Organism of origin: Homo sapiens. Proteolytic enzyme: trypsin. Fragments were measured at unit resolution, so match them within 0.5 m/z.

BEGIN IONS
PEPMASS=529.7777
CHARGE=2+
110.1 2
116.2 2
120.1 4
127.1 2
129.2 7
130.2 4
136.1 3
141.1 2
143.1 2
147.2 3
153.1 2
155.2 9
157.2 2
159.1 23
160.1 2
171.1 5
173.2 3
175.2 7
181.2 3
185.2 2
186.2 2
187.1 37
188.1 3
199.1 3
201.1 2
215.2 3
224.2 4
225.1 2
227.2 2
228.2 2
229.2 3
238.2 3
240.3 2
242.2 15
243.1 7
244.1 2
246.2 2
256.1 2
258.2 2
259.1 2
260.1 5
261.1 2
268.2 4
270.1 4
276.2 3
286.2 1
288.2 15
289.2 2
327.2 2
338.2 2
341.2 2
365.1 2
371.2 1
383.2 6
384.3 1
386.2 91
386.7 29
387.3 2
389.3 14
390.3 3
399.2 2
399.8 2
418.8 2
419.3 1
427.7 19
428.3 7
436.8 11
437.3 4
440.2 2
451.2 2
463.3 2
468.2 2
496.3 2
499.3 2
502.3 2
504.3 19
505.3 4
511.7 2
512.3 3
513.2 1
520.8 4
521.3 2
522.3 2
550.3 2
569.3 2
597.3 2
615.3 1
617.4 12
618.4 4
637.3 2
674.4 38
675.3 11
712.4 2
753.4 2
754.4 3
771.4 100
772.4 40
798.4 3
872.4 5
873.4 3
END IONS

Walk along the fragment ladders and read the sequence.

Neutral mass 1057.541 Da (precursor m/z 529.7777, 2+).

We read the y series from the C-terminus, starting from water plus a proton (19.018):
y1 175.2: +156.2 = R
y2 276.2: +101.0 = T
y3 389.3: +113.1 = L/I
y4 504.3: +115.0 = D
y5 617.4: +113.1 = L/I
y6 674.4: +57.0 = G
y7 771.4: +97.0 = P
y8 872.4: +101.0 = T
Step from the final y ion to the whole peptide (MH+): 186.1 = a gap, perhaps W, or A + D, or E + G, or S + V

b series, read from the N-terminus, beginning at a proton (1.007):
b? 187.1: +186.1 = a gap, perhaps W, or A + D, or E + G, or S + V
b? 288.2: +101.1 = T

The steps fix [186.1 Da]TPGLDLTR, where a mass stands for residues that they leave open. L = Leu or Ile.

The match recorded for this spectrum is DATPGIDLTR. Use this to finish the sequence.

DA accounts for the 186.1 gap (calc. 186.064).
Its calculated mass is 1057.540 Da, and the precursor gives 1057.541.

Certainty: confident, 99%
Annotation:
- y1, 175.2
- y2, 276.2
- y3, 389.3
- y4, 504.3
- y5, 617.4
- y6, 674.4
- y7, 771.4
- y7^2, 386.2
- y8, 872.4
- y8^2, 436.8
- b2, 187.1
- b3, 288.2
- y8-H2O^2, 427.7
- b3-H2O, 270.1
- a2, 159.1
- a3, 260.1
- y3 iso1, 390.3
- y4 iso1, 505.3
- y5 iso1, 618.4
- y6 iso1, 675.3
- y7 iso1, 772.4
- y8 iso1, 873.4